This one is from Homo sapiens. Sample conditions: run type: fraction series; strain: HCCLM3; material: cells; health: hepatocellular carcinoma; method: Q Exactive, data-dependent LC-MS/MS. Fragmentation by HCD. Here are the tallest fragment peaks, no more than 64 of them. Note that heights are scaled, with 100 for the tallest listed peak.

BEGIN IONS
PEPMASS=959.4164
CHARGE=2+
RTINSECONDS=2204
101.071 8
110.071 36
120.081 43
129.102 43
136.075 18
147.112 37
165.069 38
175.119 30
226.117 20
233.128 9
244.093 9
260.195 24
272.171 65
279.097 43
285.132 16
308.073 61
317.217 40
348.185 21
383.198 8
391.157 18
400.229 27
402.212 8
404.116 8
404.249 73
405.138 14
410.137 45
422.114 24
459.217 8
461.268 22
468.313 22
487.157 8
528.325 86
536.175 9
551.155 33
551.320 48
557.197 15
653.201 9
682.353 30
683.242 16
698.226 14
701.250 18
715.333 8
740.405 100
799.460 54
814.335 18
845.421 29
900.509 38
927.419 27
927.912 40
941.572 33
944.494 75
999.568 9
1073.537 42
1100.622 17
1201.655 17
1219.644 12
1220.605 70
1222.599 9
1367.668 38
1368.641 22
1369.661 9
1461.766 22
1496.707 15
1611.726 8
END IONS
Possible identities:
1. M(ox)C(cam)NEFFEGFPDKQPR, 0.99
PTMs: oxidation on M1 and carbamidomethylation on C2 | Molecular formula: C84H120N22O26S2 | Calculated monoisotopic mass: 1916.8186 Da | Bond coverage: 11 of 14 | Protein: Protein S100-A4 (S100A4, P26447) | Location: 85-99 | Taxon: Homo sapiens
Assigned peaks: immonium Q (101.071) | immonium F (120.081) | y1 (175.119) | y2 (272.171) | b2 (308.073) | y3-NH3 (383.198) | y3 (400.229) | b3 (422.114) | b4-CH4SO (487.157) | y4 (528.325) | b4 (551.155) | b5 (698.226) | y6 (740.405) | precursor-CH4SO^2 (927.419) | y8 (944.494) | y9 (1073.537) | y10 (1220.605) | y11 (1367.668) | y12 (1496.707)